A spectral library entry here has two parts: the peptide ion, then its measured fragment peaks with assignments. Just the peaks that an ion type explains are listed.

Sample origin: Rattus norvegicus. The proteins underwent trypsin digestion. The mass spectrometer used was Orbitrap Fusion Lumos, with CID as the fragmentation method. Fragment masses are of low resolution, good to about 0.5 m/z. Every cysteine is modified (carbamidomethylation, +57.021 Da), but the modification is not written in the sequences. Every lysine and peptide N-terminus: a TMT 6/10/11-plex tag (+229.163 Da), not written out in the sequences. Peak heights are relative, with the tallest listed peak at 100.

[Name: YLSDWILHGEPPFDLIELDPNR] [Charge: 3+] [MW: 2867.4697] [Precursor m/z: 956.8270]
m/z;Rel. Int.;annotation
386.2;29.2;y3
629.6;16.8;b8++
658.0;24.7;b9++
708.4;44.4;b4
709.2;13.4;b4 isotope
713.6;47.0;y12++
722.5;100.0;b10++
770.9;8.9;b11++
874.9;12.2;y15++
894.5;8.0;b5
931.7;6.8;y16++
969.5;12.2;y8
970.5;7.8;y8 isotope
1007.6;26.7;b6
1064.0;9.6;b16++
1081.2;12.4;y18++
1084.6;8.2;y9
1120.7;51.5;b7
1121.7;19.3;b7 isotope
1128.4;11.6;b17++
1185.1;9.2;b18++
1233.4;9.4;b19-H2O++
1242.5;74.1;b19++
1257.7;5.6;b8
1258.8;4.9;b8 isotope
1425.8;69.6;y12
1426.8;38.0;y12 isotope
1443.8;35.0;b10
1444.8;17.3;b10 isotope
1611.9;21.8;y14
1612.8;7.6;y14 isotope
Estimated probability: 0.99

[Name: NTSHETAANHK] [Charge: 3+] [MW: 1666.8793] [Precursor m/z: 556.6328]
m/z;Rel. Int.;annotation
376.3;21.4;y1
399.8;15.2;b5++
435.7;12.0;y6++
450.2;11.9;b6++
485.7;7.3;b7++
513.3;29.4;y2
521.0;33.9;b8++
550.9;100.0;prec-H2O+++
578.4;22.8;b9++
627.3;21.9;y3
646.9;6.3;b10++
669.4;5.4;b4
698.3;13.0;y4
798.3;10.7;b5
Estimated probability: 0.99

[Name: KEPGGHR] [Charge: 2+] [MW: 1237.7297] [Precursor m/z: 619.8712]
m/z;Rel. Int.;annotation
175.2;3.0;y1
523.3;81.5;y5
524.2;6.8;y5 isotope
532.8;13.8;b6++
559.4;2.0;a1
587.4;18.7;b1
611.1;100.0;prec-H2O++
634.3;2.1;y6-H2O
652.3;7.6;y6
688.5;8.3;a2
716.5;81.1;b2
717.3;3.0;b2 isotope
870.6;1.8;b4
927.5;5.2;b5
1064.7;45.5;b6
Estimated probability: 0.90